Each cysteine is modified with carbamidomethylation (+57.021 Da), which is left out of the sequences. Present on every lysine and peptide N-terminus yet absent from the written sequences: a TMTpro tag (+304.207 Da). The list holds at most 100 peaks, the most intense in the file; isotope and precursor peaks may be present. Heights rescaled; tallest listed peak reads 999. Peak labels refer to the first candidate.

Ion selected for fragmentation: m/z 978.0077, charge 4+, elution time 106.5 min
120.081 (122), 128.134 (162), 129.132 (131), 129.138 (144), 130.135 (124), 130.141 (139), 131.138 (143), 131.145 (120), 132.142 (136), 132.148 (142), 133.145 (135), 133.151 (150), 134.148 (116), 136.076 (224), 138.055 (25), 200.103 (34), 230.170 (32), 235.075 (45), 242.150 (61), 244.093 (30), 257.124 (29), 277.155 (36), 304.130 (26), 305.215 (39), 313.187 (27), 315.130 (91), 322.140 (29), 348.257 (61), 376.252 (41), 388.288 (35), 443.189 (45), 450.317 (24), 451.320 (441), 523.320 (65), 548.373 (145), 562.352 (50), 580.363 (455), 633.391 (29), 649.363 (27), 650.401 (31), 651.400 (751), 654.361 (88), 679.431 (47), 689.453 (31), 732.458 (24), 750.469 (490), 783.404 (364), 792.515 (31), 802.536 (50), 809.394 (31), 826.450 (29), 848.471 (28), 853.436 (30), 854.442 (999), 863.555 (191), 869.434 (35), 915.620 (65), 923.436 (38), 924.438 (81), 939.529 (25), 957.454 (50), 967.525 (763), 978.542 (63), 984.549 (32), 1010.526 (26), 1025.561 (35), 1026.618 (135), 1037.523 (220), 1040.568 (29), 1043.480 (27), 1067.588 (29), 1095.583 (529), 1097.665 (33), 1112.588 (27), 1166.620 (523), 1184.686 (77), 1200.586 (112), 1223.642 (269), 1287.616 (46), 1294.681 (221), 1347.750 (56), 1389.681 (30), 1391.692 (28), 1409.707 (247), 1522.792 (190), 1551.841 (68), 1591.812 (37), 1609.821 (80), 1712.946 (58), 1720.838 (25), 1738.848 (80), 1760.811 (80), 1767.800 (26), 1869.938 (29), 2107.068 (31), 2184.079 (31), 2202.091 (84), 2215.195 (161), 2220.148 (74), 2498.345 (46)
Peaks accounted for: 451.320 [y1 +K]; 580.363 [y2 +E]; 651.400 [y3 +A]; 750.469 [y4 +V]; 863.555 [y5 +L]; 1026.618 [y6 +Y]; 1184.686 [y8 +SA]; 1347.750 [y9 +Y]; 1551.841 [y11 +GF]; 376.252 [b1 +A]; 523.320 [b2 +F]; 654.361 [b3 +M]; 783.404 [b4 +E]; 854.442 [b5 +A]; 967.525 [b6 +L]; 1095.583 [b7 +Q]; 1166.620 [b8 +A]; 1223.642 [b9 +G]; 1294.681 [b10 +A]; 1409.707 [b11 +D]; 1522.792 [b12 +I]; 1609.821 [b13 +S]; 1869.938 [b15 +M(+15.99)I]; 2202.091 [b18 +GQF]; 562.352 [y2-H2O]; 633.391 [y3-H2O]; 732.458 [y4-H2O]; 1391.692 [b11-H2O]; 1591.812 [b13-H2O]; 1738.848 [b14-H2O]; 2184.079 [b18-H2O]; 348.257 [a1]; 826.450 [a5]; 939.529 [a6]; 1067.588 [a7]; 200.103 [int QA]; 235.075 [int SM(+15.99)]; 242.150 [int LQ]; 244.093 [int GAD]; 257.124 [int QAG]; 277.155 [int YL]; 304.130 [int YSA-H2O]; 313.187 [int ALQ]; 315.130 [int AGAD]; 322.140 [int YSA]; 120.081 [immonium F]; 136.076 [immonium Y]; 305.215 [cleaved tag]; 128.134 [tag reporter]; 129.132 [tag reporter]; 129.138 [tag reporter]; 130.135 [tag reporter]; 130.141 [tag reporter]; 131.138 [tag reporter]; 131.145 [tag reporter]; 132.142 [tag reporter]; 132.148 [tag reporter]; 133.145 [tag reporter]; 133.151 [tag reporter]; 134.148 [tag reporter]
Interpretation: AFMEALQAGADISM(+15.99)IGQFGVGFYSAYLVAEK 99%
Chemical formula: C167[13C]14H276N36[15N]4O51S2; Share of listed intensity explained: 83%; Bond coverage: 24 of 30; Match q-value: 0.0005; Measured neutral mass: 3908.002 Da; Residues the ladder does not order: M14-I15, G16-F18, G19-V20, G21-F22, S24-A25

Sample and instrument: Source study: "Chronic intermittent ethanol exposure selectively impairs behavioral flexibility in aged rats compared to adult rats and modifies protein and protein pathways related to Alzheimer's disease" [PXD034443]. Species sampled: Rattus norvegicus. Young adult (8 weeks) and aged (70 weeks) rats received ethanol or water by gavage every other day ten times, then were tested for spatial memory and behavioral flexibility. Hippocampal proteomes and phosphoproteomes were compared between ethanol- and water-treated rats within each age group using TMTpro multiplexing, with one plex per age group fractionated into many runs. Experimental condition: material: hippocampus; time: aged (70 weeks old at start); tmt mix: ethanol gavage and water gavage rats; fraction: 5. Proteins were proteolysed with trypsin. Source instrument: Q Exactive HF.